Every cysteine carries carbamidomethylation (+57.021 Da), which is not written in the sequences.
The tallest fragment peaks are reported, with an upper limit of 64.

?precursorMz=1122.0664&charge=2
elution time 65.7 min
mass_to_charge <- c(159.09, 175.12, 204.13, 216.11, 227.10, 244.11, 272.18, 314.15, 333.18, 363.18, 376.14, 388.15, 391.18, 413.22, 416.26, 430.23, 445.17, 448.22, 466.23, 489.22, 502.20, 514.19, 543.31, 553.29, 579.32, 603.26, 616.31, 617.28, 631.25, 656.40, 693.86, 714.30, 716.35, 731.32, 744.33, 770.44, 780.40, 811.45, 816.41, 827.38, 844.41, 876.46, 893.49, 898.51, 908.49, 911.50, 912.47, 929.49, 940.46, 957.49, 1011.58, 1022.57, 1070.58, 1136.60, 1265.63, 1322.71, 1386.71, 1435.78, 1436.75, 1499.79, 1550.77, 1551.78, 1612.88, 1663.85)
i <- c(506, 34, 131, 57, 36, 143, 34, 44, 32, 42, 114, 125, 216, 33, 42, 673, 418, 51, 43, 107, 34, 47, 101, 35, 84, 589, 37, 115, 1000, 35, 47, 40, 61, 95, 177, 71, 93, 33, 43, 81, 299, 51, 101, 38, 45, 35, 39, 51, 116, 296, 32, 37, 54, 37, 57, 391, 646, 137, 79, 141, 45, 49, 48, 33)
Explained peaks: 159.09 [immonium W]; 204.13 [y2]; 216.11 [internal GW-CO]; 227.10 [internal PE]; 244.11 [internal GW]; 333.18 [y3]; 376.14 [internal PMM[Oxidation]]; 388.15 [b3]; 391.18 [internal FGW]; 430.23 [y4]; 445.17 [b4]; 489.22 [internal IPMM[Oxidation]]; 543.31 [y5]; 603.26 [a5]; 617.28 [internal PMM[Oxidation]LQ]; 631.25 [b5]; 656.40 [y6]; 693.86 [y12^2+]; 731.32 [internal PMM[Oxidation]LQN]; 744.33 [b6]; 770.44 [y7]; 1011.58 [y9]; 1322.71 [y12-CH4SO]; 1386.71 [y12]; 1499.79 [y13]; 1612.88 [y14]
Plausible peptides:
  [Gln->pyro-Glu]-QEFGWIIPMM[Oxidation]LQNLLPEGK [medium]
  [Gln->pyro-Glu]-QEFGWIIPM[Oxidation]MLQNLLPEGK [very low]
The site of the modification is ambiguous.
Protein: Carboxylesterase 1C (Ces1c, P23953)
Residues: 341-359
Organism: Mus musculus

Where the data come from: The origin of the sample is Mus musculus. Sample conditions: genotype: wild type; material: platelet releasate; treatment: thrombin 0.5 U/ml; time: 5 min; sex: male. Digest: trypsin. Run on Q Exactive HF, fragmented with HCD.